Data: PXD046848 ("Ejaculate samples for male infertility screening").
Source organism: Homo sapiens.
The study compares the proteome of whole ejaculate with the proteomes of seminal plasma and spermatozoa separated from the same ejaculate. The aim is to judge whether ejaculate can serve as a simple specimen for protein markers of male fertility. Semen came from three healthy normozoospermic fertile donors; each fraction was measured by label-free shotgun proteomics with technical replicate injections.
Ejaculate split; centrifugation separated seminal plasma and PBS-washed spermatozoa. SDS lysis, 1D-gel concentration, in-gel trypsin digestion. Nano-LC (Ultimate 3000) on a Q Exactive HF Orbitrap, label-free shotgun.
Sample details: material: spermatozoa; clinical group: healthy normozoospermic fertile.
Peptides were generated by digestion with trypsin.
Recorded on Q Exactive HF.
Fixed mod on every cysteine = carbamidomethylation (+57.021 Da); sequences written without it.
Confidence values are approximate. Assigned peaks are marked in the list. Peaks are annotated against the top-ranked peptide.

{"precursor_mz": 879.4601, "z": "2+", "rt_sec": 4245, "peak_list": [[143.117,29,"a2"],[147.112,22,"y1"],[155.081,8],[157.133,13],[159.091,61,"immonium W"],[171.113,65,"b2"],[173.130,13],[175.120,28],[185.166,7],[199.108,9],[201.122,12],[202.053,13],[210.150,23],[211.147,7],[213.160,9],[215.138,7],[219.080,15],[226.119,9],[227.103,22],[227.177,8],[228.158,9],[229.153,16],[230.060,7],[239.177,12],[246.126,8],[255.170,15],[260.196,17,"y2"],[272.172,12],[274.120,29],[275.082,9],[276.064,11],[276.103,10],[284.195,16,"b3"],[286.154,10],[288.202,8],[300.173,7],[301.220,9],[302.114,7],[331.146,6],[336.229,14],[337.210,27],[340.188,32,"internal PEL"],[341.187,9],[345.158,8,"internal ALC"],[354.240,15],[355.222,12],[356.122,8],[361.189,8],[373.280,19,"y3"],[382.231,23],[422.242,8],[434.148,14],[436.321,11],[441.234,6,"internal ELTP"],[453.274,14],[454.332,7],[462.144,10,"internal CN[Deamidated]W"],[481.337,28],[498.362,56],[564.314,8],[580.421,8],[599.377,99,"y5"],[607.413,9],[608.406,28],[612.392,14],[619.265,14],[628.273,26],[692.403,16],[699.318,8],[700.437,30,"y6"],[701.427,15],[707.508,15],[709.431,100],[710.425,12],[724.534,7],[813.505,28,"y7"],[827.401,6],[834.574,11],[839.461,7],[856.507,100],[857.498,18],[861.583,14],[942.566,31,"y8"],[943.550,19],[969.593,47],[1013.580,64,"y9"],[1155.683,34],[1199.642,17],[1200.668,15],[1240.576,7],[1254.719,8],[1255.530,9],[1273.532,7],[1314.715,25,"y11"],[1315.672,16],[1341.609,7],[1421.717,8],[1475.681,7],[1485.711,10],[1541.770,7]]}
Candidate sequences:
* VALCN[Deamidated]WAELTPELLK 95%
Theoretical neutral mass: 1756.9070 Da
Explained intensity: 30%
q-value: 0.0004
Protein match: Ropporin-1B (ROPN1B, Q9BZX4)
Protein positions: 59-73